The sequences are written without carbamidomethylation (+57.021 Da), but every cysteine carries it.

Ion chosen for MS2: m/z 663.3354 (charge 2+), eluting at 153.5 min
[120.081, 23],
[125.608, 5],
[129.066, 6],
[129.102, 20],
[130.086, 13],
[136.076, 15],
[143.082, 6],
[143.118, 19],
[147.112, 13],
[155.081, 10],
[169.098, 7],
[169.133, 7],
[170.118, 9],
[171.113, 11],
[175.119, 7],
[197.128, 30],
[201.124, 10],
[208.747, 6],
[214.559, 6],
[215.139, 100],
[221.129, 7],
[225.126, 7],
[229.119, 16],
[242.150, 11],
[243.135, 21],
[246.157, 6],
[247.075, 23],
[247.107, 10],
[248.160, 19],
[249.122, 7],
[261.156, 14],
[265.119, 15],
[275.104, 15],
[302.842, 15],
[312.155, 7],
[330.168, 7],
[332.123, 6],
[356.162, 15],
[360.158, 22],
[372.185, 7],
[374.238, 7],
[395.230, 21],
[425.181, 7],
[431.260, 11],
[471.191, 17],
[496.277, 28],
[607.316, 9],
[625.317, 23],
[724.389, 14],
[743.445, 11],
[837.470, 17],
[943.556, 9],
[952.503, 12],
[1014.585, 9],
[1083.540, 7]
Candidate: ELMDLVETFTK
P(correct): 99%
Alternatives: nothing close
Modified residues: none | Calculated monoisotopic mass: 1324.6585 Da | Mass error: -1.7 ppm | Cleavages seen: 9 of 10 | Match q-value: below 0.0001 | Protein: Phosphoenolpyruvate-protein phosphotransferase (ptsI, B4EZR7) | Residues: 560-570 | Taxon: Proteus mirabilis | Order not shown by the fragments: E1-L2
Assigned peaks:
m/z 120.08: F immonium
m/z 129.10: y1-H2O
m/z 130.09: y1-NH3
m/z 147.11: y1
m/z 201.12: int DL-CO
m/z 215.14: a2
m/z 221.13: int TF-CO
m/z 225.13: b2-H2O
m/z 229.12: int DL
m/z 243.14: b2
m/z 247.08: int MD
m/z 248.16: y2
m/z 249.12: int TF
m/z 312.16: int VET-H2O
m/z 330.17: int VET
m/z 356.16: b3-H2O
m/z 360.16: int LMD
m/z 395.23: y3
m/z 471.19: b4-H2O
m/z 496.28: y4
m/z 607.32: y5-H2O
m/z 625.32: y5
m/z 724.39: y6
m/z 837.47: y7
m/z 952.50: y8
m/z 1083.54: y9

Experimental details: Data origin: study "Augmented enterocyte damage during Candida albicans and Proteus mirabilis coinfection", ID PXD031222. The study's record names Candida albicans and Proteus mirabilis HI4320. Sample details: strain: HI4320; medium: KBM cell culture medium; treatment: none (unconditioned medium); time: 5 h. The digest was prepared with trypsin. The mass spectrometer was Q Exactive HF.